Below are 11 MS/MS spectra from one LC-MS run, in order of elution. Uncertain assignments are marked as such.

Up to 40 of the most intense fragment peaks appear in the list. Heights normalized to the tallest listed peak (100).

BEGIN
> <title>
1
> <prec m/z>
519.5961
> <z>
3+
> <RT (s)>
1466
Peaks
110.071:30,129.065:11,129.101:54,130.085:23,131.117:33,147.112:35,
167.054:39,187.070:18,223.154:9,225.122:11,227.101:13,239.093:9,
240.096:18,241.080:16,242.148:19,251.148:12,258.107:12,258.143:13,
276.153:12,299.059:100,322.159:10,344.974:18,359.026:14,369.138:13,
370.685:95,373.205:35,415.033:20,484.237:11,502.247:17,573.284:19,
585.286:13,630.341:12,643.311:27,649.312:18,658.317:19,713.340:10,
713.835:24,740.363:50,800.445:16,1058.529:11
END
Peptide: LQEQEEGLKEPEK
Est. probability: 0.99
Elemental formula: C66H109N17O26 | Cleavages seen: 8 of 12
Ions assigned:
129.10,y1-H2O
130.09,y1-NH3
147.11,y1
225.12,b2-NH3
242.15,b2
258.14,y2-H2O
276.15,y2
373.21,y3
484.24,y4-H2O
502.25,y4
585.29,y10-NH3^2+
630.34,y5
649.31,y11-H2O^2+
658.32,y11^2+
713.34,y12-H2O^2+
713.84,y12-NH3^2+
800.45,y7
1058.53,y9

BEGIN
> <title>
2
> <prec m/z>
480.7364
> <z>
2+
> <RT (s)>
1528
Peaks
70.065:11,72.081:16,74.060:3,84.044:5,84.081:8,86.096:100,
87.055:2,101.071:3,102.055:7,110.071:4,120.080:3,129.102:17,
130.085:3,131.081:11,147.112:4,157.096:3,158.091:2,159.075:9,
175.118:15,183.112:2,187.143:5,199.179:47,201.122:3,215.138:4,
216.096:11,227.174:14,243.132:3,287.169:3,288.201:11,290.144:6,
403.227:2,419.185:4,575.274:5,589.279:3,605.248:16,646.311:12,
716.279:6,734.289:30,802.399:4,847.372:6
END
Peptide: LLEGEEDR
Est. probability: 0.99
Elemental formula: C39H65N11O17 | Cleavages seen: 6 of 7
Ions assigned:
84.04,imm. E-H2O
86.10,imm. L/I
102.06,imm. E
158.09,y1-NH3
175.12,y1
199.18,a2
215.14,internal LE-CO
227.17,b2
243.13,internal LE
290.14,y2
419.19,y3
605.25,y5
716.28,y6-H2O
734.29,y6
847.37,y7

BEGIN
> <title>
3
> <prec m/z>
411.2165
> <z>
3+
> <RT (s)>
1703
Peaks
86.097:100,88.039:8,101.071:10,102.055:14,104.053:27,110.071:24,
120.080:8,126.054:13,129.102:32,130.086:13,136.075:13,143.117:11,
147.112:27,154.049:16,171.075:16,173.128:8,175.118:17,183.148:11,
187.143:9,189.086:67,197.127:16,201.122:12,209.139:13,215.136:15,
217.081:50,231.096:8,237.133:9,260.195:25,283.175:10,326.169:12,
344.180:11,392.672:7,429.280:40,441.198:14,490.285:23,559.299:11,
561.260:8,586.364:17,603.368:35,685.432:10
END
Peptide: MSELQVDPGKK
Est. probability: 0.60
Runners-up: anything else 0.40
Ions assigned:
86.10,imm. L/I
88.04,imm. D
101.07,imm. Q
102.06,imm. E
104.05,imm. M
129.10,y1-H2O
130.09,y1-NH3
147.11,y1
283.18,internal PGK
429.28,y4

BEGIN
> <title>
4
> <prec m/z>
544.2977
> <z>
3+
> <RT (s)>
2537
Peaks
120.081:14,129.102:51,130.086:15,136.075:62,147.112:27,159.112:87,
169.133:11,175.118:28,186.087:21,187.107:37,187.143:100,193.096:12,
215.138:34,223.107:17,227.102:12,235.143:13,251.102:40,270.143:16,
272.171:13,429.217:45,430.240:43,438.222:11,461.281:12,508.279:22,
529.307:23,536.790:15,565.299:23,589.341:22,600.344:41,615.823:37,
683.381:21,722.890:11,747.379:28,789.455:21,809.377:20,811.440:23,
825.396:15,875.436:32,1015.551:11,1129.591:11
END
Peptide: SVTLTGGPESIQSAKR
Est. probability: 0.99
Elemental formula: C68H119N21O25 | Cleavages seen: 9 of 15
Ions assigned:
159.11,a2
175.12,y1
187.11,b2
270.14,b3-H2O
461.28,y4
508.28,y9^2+
536.79,y10^2+
565.30,y11^2+
589.34,y5
615.82,y12^2+
722.89,y14^2+
789.46,y7
1015.55,y9
1129.59,y11
Looks chimeric with: TLQM(ox)AVSAPR, charge 2, m/z 545.29; its peaks: b2 215.14, y2 272.17, y4 430.24, y5 529.31, y6 600.34, y7 747.38, y8 875.44

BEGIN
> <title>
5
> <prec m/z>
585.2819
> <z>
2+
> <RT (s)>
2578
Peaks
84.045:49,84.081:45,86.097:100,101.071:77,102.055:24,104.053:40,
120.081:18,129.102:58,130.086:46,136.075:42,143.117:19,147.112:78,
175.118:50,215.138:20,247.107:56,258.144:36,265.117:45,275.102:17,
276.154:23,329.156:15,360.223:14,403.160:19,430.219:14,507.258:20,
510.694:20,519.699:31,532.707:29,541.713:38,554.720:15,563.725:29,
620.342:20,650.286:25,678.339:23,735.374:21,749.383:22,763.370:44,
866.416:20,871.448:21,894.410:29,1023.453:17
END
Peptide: RGDYASLMEK
Est. probability: 0.99
Elemental formula: C49H80N14O17S | Cleavages seen: 5 of 9
Ions assigned:
84.05,imm. E-H2O
84.08,imm. K-NH3
86.10,imm. L/I
102.06,imm. E
104.05,imm. M
129.10,y1-H2O
130.09,y1-NH3
136.08,imm. Y
147.11,y1
258.14,y2-H2O
276.15,y2
329.16,b3
650.29,b6
735.37,a7
763.37,b7
866.42,a8
894.41,b8
1023.45,b9

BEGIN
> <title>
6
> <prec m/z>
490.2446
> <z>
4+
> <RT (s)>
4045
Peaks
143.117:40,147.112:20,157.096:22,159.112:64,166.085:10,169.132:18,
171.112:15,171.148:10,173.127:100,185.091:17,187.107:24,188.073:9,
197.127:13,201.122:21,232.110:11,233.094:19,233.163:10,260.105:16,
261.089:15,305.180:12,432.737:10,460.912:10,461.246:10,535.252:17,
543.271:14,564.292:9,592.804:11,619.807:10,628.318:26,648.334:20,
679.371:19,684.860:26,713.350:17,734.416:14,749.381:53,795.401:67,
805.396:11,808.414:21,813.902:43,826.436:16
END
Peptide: SLMEEIQEREESPRPK
Est. probability: 0.90
Elemental formula: C81H136N24O30S | Cleavages seen: 7 of 15
Ions assigned:
147.11,y1
173.13,a2
201.12,b2
564.29,y9^2+
619.81,y10-NH3^2+
628.32,y10^2+
684.86,y11^2+
749.38,y12^2+
805.40,y13-NH3^2+
813.90,y13^2+

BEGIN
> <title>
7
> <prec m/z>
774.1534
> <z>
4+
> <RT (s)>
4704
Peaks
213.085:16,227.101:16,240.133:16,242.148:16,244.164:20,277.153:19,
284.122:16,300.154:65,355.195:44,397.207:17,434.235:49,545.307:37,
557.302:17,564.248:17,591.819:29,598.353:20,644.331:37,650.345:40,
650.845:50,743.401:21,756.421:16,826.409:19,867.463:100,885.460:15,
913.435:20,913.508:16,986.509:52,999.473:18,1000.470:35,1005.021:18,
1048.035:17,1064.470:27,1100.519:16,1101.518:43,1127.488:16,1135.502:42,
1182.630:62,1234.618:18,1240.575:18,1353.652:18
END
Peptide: LAETVLATEASPEKPAATMPVTEASPEKPK
Est. probability: 0.90
Elemental formula: C135H225N33O47S | Cleavages seen: 7 of 29
Ions assigned:
240.13,internal PAA
242.15,y4-H2O^2+
244.16,y2
355.20,internal PEK
397.21,b4-H2O
591.82,y11^2+
598.35,y5
756.42,y7
885.46,y8
986.51,y9
1048.04,y20^2+
1182.63,y11

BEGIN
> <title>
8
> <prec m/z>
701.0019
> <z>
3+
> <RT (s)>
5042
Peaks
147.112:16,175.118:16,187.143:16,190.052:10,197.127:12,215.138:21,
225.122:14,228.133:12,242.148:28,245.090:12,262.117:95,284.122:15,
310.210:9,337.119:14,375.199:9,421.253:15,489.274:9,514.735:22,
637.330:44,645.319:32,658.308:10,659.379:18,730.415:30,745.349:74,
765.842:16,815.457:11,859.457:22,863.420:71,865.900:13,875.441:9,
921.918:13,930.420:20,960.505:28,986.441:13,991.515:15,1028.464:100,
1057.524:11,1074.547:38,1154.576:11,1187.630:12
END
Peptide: LQESLTDC(cam)YKPTEDFVR
Est. probability: 0.98
Elemental formula: C91H141N23O32S | Cleavages seen: 8 of 16
Ions assigned:
175.12,y1
225.12,b2-NH3
242.15,b2
421.25,y3
765.84,y12^2+
863.42,y7
865.90,y14^2+
930.42,y15^2+
991.52,y8
1154.58,y9

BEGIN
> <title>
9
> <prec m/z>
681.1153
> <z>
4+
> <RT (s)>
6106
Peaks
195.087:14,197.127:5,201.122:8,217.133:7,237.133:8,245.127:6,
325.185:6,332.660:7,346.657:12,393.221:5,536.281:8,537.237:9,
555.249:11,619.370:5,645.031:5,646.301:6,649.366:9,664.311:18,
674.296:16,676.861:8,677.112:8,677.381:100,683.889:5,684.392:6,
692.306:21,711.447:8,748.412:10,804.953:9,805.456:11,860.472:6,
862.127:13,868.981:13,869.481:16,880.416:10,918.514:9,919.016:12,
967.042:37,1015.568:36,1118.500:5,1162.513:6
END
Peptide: HGSVSSHPPVQIEELQERPGGILVR
Est. probability: 0.99
Elemental formula: C118H193N37O37 | Cleavages seen: 12 of 24
Ions assigned:
195.09,b2
197.13,internal PV
325.19,internal PVQ
346.66,b7^2+
537.24,b6-H2O
555.25,b6
619.37,y11^2+
645.03,y17^3+
664.31,a7
674.30,b7-H2O
676.86,precursor-NH3^4+
677.11,precursor-NH3^4+ isotope
677.38,y18^3+
683.89,y12^2+
684.39,y12^2+ isotope
692.31,b7
711.45,y7
748.41,y13^2+
804.95,y14^2+
805.46,y14^2+ isotope
860.47,y15-NH3^2+
862.13,y24^3+
868.98,y15^2+
869.48,y15^2+ isotope
918.51,y16^2+
919.02,y16^2+ isotope
967.04,y17^2+
1015.57,y18^2+

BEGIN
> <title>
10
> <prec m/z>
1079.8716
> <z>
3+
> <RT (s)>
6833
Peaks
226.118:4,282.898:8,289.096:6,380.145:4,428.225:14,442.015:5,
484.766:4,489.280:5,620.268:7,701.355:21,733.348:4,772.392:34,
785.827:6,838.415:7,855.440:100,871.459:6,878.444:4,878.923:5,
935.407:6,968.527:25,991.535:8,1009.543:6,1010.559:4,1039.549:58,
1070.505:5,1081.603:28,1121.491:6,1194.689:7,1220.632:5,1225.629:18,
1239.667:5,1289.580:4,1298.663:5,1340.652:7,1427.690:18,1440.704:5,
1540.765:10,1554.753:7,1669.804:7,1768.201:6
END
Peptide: AIC(cam)ILSHTIAGTSDNNSC(cam)QIIIPQNQVNR
Est. probability: 0.90
Elemental formula: C134H225N43O46S2 | Cleavages seen: 7 of 28
Ions assigned:
226.12,internal PQ
289.10,internal C(cam)Q
428.23,y7^2+
484.77,y8^2+
838.42,y7-NH3
855.44,y7
878.44,b8-H2O
968.53,y8
991.54,b9-H2O
1009.54,b9
1070.51,b20-NH3^2+
1081.60,y9
1194.69,y10
1220.63,b12-H2O
1440.70,b14
1554.75,b15
Looks chimeric with: AAGYQELSDWPAVAPDQSVR, charge 2, m/z 1080.53; its peaks: y4 489.28, b6 620.27, y6 701.36, b7 733.35, y7 772.39, y8 871.46, b9 935.41, y10 1039.55, b10 1121.49, y11 1225.63, b12 1289.58, y12 1340.65, y13 1427.69, y14 1540.77, y15 1669.80

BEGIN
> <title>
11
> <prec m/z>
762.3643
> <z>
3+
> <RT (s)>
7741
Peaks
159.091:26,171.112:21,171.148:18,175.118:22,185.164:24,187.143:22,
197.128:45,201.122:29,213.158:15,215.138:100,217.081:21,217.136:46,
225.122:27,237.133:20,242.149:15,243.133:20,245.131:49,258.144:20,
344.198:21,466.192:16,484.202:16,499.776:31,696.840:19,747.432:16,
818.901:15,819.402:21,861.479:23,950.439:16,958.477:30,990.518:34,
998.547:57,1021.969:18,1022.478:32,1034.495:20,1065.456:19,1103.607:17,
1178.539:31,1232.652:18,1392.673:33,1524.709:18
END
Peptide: EIGSDFLMC(cam)EIENGGTLGSKK
Est. probability: 0.90
Elemental formula: C96H157N25O35S2 | Cleavages seen: 8 of 20
Ions assigned:
215.14,a2
225.12,b2-H2O
243.13,b2
258.14,internal IGS
484.20,b5-H2O
696.84,y13^2+
747.43,y8
818.90,y15^2+
819.40,y15^2+ isotope
861.48,y9
990.52,y10
1021.97,y19^2+
1022.48,y19^2+ isotope
1103.61,y11
1232.65,y12
1392.67,y13

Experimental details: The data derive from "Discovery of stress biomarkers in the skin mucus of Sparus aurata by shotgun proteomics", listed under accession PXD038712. Material from Sparus aurata was analysed. The sample: material: skin mucus; treatment: hypoxia. Digest: trypsin. The instrument was Q Exactive.